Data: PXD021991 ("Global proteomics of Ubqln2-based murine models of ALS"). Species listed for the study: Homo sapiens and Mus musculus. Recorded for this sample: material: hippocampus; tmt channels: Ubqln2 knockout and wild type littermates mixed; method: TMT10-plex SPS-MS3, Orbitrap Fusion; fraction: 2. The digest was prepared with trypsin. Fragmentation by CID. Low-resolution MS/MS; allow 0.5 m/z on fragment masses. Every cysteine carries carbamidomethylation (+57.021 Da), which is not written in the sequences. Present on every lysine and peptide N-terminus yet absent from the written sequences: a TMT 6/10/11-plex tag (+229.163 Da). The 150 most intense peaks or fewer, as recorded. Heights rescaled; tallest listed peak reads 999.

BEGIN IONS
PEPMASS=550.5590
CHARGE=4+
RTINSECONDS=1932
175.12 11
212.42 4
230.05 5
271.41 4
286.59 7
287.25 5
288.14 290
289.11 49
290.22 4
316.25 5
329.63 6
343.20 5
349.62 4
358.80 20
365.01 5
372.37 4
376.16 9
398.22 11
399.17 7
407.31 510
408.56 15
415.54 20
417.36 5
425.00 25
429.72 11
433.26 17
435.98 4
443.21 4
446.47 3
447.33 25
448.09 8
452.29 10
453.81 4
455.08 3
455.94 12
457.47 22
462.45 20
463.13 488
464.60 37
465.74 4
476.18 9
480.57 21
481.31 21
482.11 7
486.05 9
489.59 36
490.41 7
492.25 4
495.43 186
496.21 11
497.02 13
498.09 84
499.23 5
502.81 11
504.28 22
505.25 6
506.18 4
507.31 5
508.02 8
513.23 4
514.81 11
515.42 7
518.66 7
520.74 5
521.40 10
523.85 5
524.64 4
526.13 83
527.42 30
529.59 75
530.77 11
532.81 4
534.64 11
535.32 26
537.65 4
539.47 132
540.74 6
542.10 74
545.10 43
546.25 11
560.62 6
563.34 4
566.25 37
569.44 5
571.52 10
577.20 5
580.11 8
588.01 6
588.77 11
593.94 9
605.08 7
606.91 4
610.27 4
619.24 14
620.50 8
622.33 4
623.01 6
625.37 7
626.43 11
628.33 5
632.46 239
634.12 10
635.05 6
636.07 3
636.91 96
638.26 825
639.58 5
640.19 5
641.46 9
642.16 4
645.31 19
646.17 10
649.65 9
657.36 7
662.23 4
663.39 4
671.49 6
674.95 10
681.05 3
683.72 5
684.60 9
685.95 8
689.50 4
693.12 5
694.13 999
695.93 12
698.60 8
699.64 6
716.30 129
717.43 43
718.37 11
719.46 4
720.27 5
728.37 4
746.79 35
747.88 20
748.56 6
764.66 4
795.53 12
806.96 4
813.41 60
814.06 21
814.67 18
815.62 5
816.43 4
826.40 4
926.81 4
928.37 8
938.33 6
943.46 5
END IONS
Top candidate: KRDEATLNPPDTDIR
How sure: 99%
Alternatives: none in contention
Modified residues: only the fixed ones | Precursor mass error: +0.4 ppm | Cleavages seen: 5 of 14 | Observed mass: 2198.207 Da
Ion assignments: 288.14 = y2 +IR | 504.28 = y4 +TD | 716.30 = y6 +PD | 358.80 = y6(2+) | 813.41 = y7 +P | 407.31 = y7(2+) | 636.91 = b7(2+) | 694.13 = b8(2+) +N | 463.13 = b8(3+) | 495.43 = b9(3+) +P | 638.26 = b13(3+) | 505.25 = y4 isotope | 717.43 = y6 isotope